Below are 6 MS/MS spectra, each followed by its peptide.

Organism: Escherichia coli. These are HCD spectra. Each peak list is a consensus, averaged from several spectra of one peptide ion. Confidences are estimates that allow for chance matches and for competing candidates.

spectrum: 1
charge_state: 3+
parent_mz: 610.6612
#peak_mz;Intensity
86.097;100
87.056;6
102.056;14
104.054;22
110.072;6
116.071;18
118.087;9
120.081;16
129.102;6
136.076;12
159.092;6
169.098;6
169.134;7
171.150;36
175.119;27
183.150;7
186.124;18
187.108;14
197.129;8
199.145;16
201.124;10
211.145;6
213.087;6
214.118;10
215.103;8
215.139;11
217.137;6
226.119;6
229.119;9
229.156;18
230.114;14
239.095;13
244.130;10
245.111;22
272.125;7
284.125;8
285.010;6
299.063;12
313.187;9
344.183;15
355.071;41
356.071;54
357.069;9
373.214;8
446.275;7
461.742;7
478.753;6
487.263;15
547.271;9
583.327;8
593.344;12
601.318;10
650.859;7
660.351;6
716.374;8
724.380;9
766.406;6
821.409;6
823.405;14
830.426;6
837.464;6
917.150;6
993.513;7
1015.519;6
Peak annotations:
- 86.10: immonium L/I
- 87.06: immonium N
- 102.06: immonium E
- 104.05: immonium M
- 120.08: immonium F
- 175.12: y1
- 197.13: a2
- 446.28: y4
- 461.74: b8 2+
- 593.34: y5
- 716.37: y13-H2O 2+
- 724.38: y6
- 823.41: b7
- 837.46: y7
- 993.51: b9
Candidates:
1) E(-18.01)LREQANVALMFLTGR - very likely, 90%
Calculated mass: 1828.9618 Da; Share of listed intensity explained: 31%; Taxon: Escherichia coli; Residues the ladder does not order: E1-N7, L13-G15

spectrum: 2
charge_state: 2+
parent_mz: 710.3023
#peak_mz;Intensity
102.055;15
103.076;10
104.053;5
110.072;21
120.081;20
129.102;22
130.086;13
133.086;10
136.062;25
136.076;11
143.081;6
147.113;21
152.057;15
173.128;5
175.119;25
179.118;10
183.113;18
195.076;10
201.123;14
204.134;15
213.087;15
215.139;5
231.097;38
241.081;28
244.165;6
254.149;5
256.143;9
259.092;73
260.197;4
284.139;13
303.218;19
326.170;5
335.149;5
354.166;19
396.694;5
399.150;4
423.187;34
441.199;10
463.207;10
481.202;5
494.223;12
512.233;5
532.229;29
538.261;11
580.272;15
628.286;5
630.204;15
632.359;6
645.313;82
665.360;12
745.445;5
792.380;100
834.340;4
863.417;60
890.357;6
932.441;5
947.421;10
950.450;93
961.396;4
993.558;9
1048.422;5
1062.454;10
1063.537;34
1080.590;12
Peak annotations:
- 102.06: a1
- 120.08: immonium F
- 173.13: internal LS-CO
- 175.12: y1
- 183.11: internal LS-H2O
- 201.12: internal LS
- 231.10: a2
- 241.08: b2-H2O
- 259.09: b2
- 335.15: y2
- 354.17: b3-H2O
- 396.69: y6-H3PO4 2+
- 441.20: b4-H2O
- 463.21: y3
- 481.20: y7 2+
- 512.23: b5-H2O
- 532.23: y4-H3PO4
- 630.20: y4
- 645.31: y5-H3PO4
- 792.38: y6-H3PO4
- 863.42: y7-H3PO4
- 890.36: y6
- 950.45: y8-H3PO4
- 961.40: y7
- 1048.42: y8
- 1063.54: y9-H3PO4
Candidates:
1) EELSAFLS(+79.97)QC(+57.02)R - near certain, 99%
Calculated mass: 1418.5901 Da; Share of listed intensity explained: 63%; Taxon: Escherichia coli; Residues the ladder does not order: F6-L7

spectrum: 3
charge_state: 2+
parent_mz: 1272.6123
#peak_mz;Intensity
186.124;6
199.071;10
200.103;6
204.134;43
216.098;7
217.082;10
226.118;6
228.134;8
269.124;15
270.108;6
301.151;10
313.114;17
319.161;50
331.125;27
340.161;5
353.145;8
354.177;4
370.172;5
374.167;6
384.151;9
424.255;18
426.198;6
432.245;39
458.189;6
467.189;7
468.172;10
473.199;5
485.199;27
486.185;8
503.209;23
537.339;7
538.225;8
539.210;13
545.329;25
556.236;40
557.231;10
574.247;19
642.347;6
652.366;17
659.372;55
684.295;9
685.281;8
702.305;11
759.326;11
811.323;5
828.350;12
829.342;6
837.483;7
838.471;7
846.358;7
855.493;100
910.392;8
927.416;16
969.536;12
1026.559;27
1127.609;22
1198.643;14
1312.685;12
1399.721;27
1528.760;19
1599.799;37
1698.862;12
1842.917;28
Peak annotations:
- 186.12: y2-H2O
- 199.07: b2-H2O
- 200.10: internal AQ
- 204.13: y2
- 216.10: internal TN
- 217.08: b2
- 228.13: internal NL
- 269.12: internal GNP
- 301.15: y3-H2O
- 313.11: b3-H2O
- 319.16: y3
- 331.13: b3
- 370.17: internal TGNP
- 374.17: internal SNAT
- 384.15: b4-H2O
- 424.26: internal PVNL
- 432.25: y4
- 485.20: b5-H2O
- 486.19: b5-NH3
- 503.21: b5
- 537.34: internal PVNLL
- 545.33: y5
- 556.24: b6-H2O
- 557.23: b6-H2O M+1
- 574.25: b6
- 642.35: y6-NH3
- 652.37: internal PVNLLD
- 659.37: y6
- 684.30: b7-H2O
- 685.28: b7-NH3
- 702.31: b7
- 759.33: b8
- 828.35: b9-H2O
- 829.34: b9-H2O M+1
- 837.48: y8-H2O
- 838.47: y8-NH3
- 846.36: b9
- 855.49: y8
- 927.42: b10-H2O
- 969.54: y9
- 1026.56: y10
- 1127.61: y11
- 1198.64: y12
- 1312.69: y13
- 1399.72: y14
- 1528.76: y15
- 1599.80: y16
- 1698.86: y17
- 1842.92: y19
Candidates:
1) DTNATAQGSVAESNATGNPVNLLDGK - near certain, 99%
Calculated mass: 2543.2100 Da; Share of listed intensity explained: 90%; Taxon: Escherichia coli; Residues the ladder does not order: D1-T2, A4-T5, P19-V20, G25-K26

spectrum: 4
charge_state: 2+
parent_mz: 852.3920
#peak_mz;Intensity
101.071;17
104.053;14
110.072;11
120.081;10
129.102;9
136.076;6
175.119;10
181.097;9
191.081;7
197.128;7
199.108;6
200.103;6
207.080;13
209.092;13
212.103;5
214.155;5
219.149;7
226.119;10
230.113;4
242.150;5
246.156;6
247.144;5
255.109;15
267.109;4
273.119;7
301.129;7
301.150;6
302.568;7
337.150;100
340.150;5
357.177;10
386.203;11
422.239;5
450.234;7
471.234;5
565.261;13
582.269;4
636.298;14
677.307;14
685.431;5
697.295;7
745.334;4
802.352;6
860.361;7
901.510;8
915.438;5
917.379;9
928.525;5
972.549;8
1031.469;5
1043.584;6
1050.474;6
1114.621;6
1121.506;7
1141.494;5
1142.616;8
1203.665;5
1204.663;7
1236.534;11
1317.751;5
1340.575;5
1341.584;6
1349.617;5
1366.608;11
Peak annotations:
- 101.07: immonium Q
- 104.05: immonium M
- 110.07: immonium H
- 136.08: immonium Y
- 199.11: a2
- 207.08: y2
- 209.09: b2-H2O
- 214.16: internal QL-CO
- 226.12: internal PQ
- 242.15: internal QL
- 267.11: internal EH
- 301.13: internal HY
- 337.15: b3-H2O
- 357.18: internal QLD
- 450.23: b4-H2O
- 471.23: internal HYGI
- 565.26: b5-H2O
- 636.30: b6-H2O
- 677.31: y6
- 1050.47: y9
- 1121.51: y10
- 1236.53: y11
- 1349.62: y12
- 1366.61: b12-H2O
Candidates:
1) EPQLDAMLEHYGIMG - very likely, 90%
Calculated mass: 1702.7695 Da; Share of listed intensity explained: 54%; Residues the ladder does not order: E1-Q3, M7-E9, H10-I13, M14-G15

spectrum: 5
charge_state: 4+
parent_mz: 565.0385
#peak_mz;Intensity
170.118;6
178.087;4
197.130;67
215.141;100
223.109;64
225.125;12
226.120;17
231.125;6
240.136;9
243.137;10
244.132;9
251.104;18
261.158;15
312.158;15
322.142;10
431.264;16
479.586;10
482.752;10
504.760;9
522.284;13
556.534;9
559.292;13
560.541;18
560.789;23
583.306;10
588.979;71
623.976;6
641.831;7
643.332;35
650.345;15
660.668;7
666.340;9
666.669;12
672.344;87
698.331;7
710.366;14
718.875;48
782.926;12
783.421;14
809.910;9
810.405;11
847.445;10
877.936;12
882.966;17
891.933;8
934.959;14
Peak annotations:
- 215.14: a2
- 223.11: internal SY-CO
- 225.13: b2-H2O
- 243.14: b2
- 244.13: y2-NH3
- 251.10: internal SY
- 261.16: y2
- 312.16: b3-H2O
- 322.14: internal SYA
- 431.26: y4
- 479.59: y12 3+
- 482.75: y16 4+
- 522.28: y13 3+
- 560.54: precursor-H2O 4+
- 560.79: precursor-NH3 4+
- 588.98: y15 3+
- 641.83: y11-NH3 2+
- 643.33: y16 3+
- 650.35: y11 2+
- 666.34: b17 3+
- 666.67: b17 3+ M+1
- 672.34: y17 3+
- 710.37: y12-NH3 2+
- 718.88: y12 2+
- 782.93: y13 2+
- 783.42: y13 2+ M+1
- 847.45: y14 2+
- 882.97: y15 2+
Candidates:
1) EISYAEKHQNQNRIDGLNK - near certain, 99%
Calculated mass: 2256.1247 Da; Share of listed intensity explained: 76%; Taxon: Escherichia coli; Residues the ladder does not order: E1-I2, Q9-D15, G16-L17, N18-K19

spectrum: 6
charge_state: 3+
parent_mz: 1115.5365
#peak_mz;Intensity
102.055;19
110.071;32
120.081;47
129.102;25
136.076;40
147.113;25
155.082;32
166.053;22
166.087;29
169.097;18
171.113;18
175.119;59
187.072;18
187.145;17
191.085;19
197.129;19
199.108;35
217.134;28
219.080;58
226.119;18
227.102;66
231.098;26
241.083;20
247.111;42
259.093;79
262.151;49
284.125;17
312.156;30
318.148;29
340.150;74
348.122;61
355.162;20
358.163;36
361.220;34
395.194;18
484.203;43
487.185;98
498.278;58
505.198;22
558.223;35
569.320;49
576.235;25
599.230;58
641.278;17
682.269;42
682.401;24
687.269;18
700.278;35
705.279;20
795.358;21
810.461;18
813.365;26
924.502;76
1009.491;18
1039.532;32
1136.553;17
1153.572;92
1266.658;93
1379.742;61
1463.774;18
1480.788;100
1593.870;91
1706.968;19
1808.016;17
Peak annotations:
- 102.06: a1
- 110.07: immonium H
- 136.08: immonium Y
- 169.10: internal AP
- 175.12: y1
- 187.07: internal GE
- 191.09: internal M(+15.99)A-CO
- 199.11: internal PE-CO
- 219.08: internal M(+15.99)A
- 227.10: internal PE
- 231.10: a2
- 241.08: b2-H2O
- 247.11: internal VM(+15.99)
- 259.09: b2
- 262.15: y2
- 318.15: internal VM(+15.99)A
- 340.15: b3-H2O
- 348.12: internal M(+15.99)AE
- 355.16: internal PEAG
- 358.16: b3
- 361.22: y3
- 484.20: internal PEAGE
- 487.19: b4-H2O
- 498.28: y4
- 505.20: b4
- 558.22: b5-H2O
- 569.32: y5
- 576.24: b5
- 599.23: internal PEAGED
- 641.28: b6-CH4SO
- 682.40: y6
- 687.27: b6-H2O
- 705.28: b6
- 810.46: y7
- 924.50: y8
- 1039.53: y9
- 1136.55: y10-NH3
- 1153.57: y10
- 1266.66: y11
- 1379.74: y12
- 1463.77: y13-NH3
- 1480.79: y13
- 1593.87: y14
- 1706.97: y15
- 1808.02: y16
Candidates:
1) EEVM(+15.99)AEYAPEAGEDTILTLLNDNQLAHVSR - near certain, 99%
Calculated mass: 3343.5878 Da; Share of listed intensity explained: 80%; Taxon: Escherichia coli; Residues the ladder does not order: Y7-D14